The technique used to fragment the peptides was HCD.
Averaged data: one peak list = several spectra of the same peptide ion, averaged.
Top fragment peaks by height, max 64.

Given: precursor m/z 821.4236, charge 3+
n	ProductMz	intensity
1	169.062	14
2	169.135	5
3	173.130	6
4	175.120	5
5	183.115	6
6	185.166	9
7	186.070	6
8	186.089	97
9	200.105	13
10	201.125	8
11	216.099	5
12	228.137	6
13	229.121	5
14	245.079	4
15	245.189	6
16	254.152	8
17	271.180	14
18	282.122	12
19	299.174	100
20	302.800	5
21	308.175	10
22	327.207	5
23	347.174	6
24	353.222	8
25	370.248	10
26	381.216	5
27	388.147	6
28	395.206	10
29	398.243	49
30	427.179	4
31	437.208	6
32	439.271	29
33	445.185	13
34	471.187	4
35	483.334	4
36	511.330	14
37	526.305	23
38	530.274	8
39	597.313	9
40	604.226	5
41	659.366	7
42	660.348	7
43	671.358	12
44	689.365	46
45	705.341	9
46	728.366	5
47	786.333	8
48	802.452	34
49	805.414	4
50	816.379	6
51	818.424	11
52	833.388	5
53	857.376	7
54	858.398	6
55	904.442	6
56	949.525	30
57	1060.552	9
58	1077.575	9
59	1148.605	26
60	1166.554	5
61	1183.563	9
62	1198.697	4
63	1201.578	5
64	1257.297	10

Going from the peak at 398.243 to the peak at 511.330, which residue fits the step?
The gap amounts to 113.087; the matching residue is leucine or isoleucine (L/I) at residue mass 113.084.

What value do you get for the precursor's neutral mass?
The calculation (m/z − 1.00728) × 3 returns 2461.249 Da.

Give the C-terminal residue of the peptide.
Leucine or isoleucine, L/I.

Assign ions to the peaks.
245.189 -> y2+ +LI, 439.271 -> y3+ +H(+57.02), 526.305 -> y4+ +S, 689.365 -> y5+ +Y, 802.452 -> y6+ +I, 949.525 -> y7+ +F, 1077.575 -> y8+ +Q, 1148.605 -> y9+ +A, 186.089 -> b2+ +AN, 299.174 -> b3+ +I, 398.243 -> b4+ +V, 511.330 -> b5+ +I, 1201.578 -> b12+, 671.358 -> y5-H2O+, 1060.552 -> y8-NH3+, 169.062 -> b2-NH3+, 381.216 -> b4-NH3+, 1183.563 -> b12-H2O+, 271.180 -> a3+, 370.248 -> a4+, 483.334 -> a5+, 173.130 -> int. SI-CO, 183.115 -> int. SI-H2O, 200.105 -> int. AQ, 201.125 -> int. SI, 216.099 -> int. NT, 228.137 -> int. NI, 282.122 -> int. SH(+57.02), 308.175 -> int. H(+57.02)L, 327.207 -> int. NIV, 347.174 -> int. AQF, 388.147 -> int. GDNT, 395.206 -> int. SH(+57.02)L, 427.179 -> int. YSH(+57.02)-H2O, 445.185 -> int. YSH(+57.02)

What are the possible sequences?
ANIVIGDNTTDSIAQFIYSH(+57.02)LI
Probability correct: 99%

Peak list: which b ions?
b2, b3, b4, b5 and b12.

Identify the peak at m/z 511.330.
It is b5+ at m/z 511.330: the first 5 residues (ANIVI), charge 1+.

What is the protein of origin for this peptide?
Pyridoxal phosphate phosphatase YbhA (ybhA, P21829), residues 251 to 272.